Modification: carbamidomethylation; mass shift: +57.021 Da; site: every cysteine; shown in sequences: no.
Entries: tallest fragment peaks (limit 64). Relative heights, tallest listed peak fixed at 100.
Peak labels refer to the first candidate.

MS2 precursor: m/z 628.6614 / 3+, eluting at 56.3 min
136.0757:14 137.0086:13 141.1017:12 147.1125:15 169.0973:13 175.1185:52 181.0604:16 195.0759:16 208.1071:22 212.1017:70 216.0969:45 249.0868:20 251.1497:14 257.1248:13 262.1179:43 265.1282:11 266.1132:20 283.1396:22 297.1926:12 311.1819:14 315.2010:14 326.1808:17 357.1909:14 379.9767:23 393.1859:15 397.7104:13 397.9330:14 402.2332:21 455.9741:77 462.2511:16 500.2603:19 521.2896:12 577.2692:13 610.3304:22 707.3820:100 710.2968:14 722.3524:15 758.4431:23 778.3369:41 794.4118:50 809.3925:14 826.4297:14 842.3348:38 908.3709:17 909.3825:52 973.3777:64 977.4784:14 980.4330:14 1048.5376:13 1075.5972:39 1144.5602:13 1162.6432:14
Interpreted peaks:
147.1125	y1 +K
315.2010	y3 +PA
402.2332	y4 +S
610.3304	y6 +AH
707.3820	y7 +P
794.4118	y8 +S
397.7104	y8++
1075.5972	y11 +PAL
216.0969	b2 +SQ
722.3524	b6
809.3925	b7 +S
977.4784	b9 +PA
297.1926	y3-H2O
521.2896	y5-H2O
826.4297	y16-NH3++
393.1859	int(HSPA)
Top hit: SQQQLHSPALSPAHSPAK
Chance of being right: 99%
Elemental formula: C81H130N26O26
Precursor error: -1.4 ppm
Share of listed intensity explained: 32%
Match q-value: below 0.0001

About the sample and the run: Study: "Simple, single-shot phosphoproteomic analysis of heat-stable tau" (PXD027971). Species in the dataset: Macaca mulatta and Rattus norvegicus. The sample: material: dorsolateral prefrontal cortex; time: 7 years of age; age group: young; extract: heat-stable fraction, total lysate (unenriched). Protease for the digest: trypsin. Data acquired on Q Exactive.